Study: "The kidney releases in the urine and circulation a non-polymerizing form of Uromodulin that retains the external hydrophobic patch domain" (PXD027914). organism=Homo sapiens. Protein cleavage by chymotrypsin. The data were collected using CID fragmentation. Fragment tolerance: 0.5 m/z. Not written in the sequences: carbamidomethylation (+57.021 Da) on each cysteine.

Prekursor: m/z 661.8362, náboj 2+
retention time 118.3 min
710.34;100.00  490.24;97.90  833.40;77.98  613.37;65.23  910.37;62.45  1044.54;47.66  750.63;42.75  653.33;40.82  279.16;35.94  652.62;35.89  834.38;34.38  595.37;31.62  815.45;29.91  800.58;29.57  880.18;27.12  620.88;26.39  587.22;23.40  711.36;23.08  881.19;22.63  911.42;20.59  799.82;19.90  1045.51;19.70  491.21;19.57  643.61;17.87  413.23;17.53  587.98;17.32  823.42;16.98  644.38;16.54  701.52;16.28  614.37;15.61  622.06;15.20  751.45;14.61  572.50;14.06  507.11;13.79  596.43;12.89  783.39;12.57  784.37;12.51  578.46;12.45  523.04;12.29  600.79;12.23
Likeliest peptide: GILESIGYPNPY (99%)
Modifications: none
Calculated monoisotopic mass: 1321.6554 Da
Share of listed intensity explained: 65%
Bond coverage: 5 of 11
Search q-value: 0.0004
Observed mass: 1321.658 Da
Residues whose order the peaks leave open: G1-E4, G7-Y8, P9-N10, P11-Y12
Fragment matches: y2 = 279.16, b4 = 413.23, y4 = 490.24, y4+i = 491.21, b6-18 = 595.37, b6-18+i = 596.43, b6 = 613.37, b6+i = 614.37, prec-18^2 = 652.62, y6 = 710.34, y6+i = 711.36, b8-18 = 815.45, y7 = 823.42, b8 = 833.40, b8+i = 834.38, y8 = 910.37, y8+i = 911.42, b10 = 1044.54, b10+i = 1045.51